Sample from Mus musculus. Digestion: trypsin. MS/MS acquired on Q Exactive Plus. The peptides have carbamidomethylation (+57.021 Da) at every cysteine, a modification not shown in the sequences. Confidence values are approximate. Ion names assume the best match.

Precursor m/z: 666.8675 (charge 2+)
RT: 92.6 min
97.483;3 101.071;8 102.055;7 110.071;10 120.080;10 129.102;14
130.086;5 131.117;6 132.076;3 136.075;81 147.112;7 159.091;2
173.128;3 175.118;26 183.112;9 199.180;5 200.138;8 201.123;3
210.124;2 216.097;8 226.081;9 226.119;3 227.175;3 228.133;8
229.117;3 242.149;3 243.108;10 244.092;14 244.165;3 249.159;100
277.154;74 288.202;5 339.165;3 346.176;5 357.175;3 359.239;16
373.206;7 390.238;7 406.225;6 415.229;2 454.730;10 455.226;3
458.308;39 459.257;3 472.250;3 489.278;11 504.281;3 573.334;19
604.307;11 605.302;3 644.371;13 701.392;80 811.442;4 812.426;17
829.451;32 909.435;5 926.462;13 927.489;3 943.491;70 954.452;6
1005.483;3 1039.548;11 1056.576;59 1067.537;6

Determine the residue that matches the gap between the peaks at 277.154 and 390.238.
Difference 113.084, in line with leucine or isoleucine (L/I) (residue mass 113.084).

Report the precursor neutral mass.
1331.720 Da, from (m/z − 1.00728) × 2.

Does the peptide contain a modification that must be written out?
No, there is none to report.

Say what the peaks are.
immonium Q (101.07), immonium Y (136.08), y1 (175.12), int(LL-CO) (199.18), int(LN-CO) (200.14), int(LL) (227.18), int(LN) (228.13), int(NQ) (243.11), int(GAD) (244.09), a2 (249.16), b2 (277.15), y2 (288.20), int(ADVA) (357.18), y3 (359.24), b3 (390.24), y8-H2O++ (406.23), y8++ (415.23), y4 (458.31), y9++ (472.25), b4 (504.28), y5 (573.33), y6 (644.37), y7 (701.39), y8-H2O (811.44), y8-NH3 (812.43), y8 (829.45), y9-NH3 (926.46), y9 (943.49), y10-NH3 (1039.55), y10 (1056.58)

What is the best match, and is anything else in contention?
YLLNQGADVALR (0.99)